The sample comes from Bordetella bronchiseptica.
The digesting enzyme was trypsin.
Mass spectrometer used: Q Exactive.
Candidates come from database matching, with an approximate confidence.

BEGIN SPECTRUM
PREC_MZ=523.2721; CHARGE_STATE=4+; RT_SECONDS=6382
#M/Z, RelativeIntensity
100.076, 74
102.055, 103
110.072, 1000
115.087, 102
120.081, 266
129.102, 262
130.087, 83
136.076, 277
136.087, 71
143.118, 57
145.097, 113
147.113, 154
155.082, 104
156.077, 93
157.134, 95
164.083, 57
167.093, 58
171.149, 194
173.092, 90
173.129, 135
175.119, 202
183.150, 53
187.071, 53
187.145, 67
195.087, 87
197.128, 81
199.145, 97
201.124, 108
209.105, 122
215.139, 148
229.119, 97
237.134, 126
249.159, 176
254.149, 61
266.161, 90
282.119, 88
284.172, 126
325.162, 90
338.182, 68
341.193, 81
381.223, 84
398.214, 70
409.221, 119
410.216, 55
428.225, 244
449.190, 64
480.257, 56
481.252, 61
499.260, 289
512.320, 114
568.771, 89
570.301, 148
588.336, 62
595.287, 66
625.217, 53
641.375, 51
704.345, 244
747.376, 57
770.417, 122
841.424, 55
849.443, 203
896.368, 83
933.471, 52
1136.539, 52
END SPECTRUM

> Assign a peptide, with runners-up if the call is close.
- ATVHADADDLRIEIAASGHK | 99%

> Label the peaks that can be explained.
147.113 -> y1, 284.172 -> y2, 341.193 -> y3, 428.225 -> y4, 499.260 -> y5, 167.093 -> y5(3+), 570.301 -> y6, 841.424 -> y16(2+), 173.092 -> b2, 409.221 -> b4, 480.257 -> b5, 595.287 -> b6, 896.368 -> b9, 704.345 -> b13(2+), 129.102 -> y1-H2O, 130.087 -> y1-NH3, 266.161 -> y2-H2O, 410.216 -> y4-H2O, 481.252 -> y5-H2O, 155.082 -> b2-H2O, 254.149 -> b3-H2O, 145.097 -> a2, 381.223 -> a4, 173.129 -> TV-CO internal, 187.071 -> AD internal, 195.087 -> GH internal, 201.124 -> TV internal, 209.105 -> HA internal, 229.119 -> DL internal, 237.134 -> VH internal, 282.119 -> SGH internal, 338.182 -> TVH internal, 512.320 -> LRIE internal, 102.055 -> imm(E), 110.072 -> imm(H)